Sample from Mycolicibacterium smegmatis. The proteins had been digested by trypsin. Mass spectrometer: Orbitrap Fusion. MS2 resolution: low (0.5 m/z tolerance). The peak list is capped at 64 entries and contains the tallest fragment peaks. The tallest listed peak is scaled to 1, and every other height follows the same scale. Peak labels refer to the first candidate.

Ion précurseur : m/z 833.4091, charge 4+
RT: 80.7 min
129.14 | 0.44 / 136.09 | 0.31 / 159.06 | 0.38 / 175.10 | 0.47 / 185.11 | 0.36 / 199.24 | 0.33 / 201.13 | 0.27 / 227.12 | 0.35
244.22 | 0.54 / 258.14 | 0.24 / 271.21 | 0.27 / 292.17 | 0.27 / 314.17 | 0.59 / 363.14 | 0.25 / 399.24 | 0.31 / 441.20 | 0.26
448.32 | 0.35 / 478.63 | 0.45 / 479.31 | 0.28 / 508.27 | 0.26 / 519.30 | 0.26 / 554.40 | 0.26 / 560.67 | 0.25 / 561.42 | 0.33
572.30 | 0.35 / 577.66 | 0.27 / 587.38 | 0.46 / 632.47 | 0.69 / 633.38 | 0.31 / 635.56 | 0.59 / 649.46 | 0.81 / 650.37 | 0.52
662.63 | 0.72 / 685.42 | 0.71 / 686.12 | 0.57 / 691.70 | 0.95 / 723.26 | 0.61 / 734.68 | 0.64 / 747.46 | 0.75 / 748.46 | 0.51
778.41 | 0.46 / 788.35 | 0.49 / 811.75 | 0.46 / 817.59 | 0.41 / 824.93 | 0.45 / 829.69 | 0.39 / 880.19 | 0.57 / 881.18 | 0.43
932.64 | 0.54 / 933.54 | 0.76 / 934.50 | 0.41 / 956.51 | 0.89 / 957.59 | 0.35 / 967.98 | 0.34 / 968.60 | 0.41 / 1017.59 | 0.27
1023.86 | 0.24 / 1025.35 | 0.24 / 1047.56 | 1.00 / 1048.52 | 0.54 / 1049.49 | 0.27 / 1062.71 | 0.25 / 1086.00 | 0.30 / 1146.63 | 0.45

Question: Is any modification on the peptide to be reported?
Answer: Yes, modified as follows: oxidation on M2.

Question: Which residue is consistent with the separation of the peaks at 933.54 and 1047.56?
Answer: The separation is 114.02, consistent with asparagine (N) at residue mass 114.04.

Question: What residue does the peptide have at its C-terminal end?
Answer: It is arginine (R).

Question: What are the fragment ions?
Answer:
mz,ion
159.06,imm W
175.10,y1
448.32,y4
561.42,y5
572.30,b5
632.47,y6
633.38,y6 iso1
649.46,b12++
691.70,b20+++
747.46,y7
811.75,b16++
880.19,b17++
932.64,y17++
933.54,y8
934.50,y8 iso1
967.98,y18++
1017.59,y19++
1047.56,y9
1048.52,y9 iso1
1086.00,y20++ or y30-H2O+++
1146.63,y10

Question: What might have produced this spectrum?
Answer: GM(ox)THEFVVVSGHVAPGHPESLVNWDALAAMR, probability 99%

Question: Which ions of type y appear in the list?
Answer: y1, y4, y5, y6, y7, y8, y9, y10, y17, y18 and y19.

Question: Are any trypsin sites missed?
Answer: Count: 0.

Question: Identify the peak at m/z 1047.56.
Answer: At m/z 1047.56 the ion is y9, which denotes the last 9 residues (NWDALAAMR), charge 1+.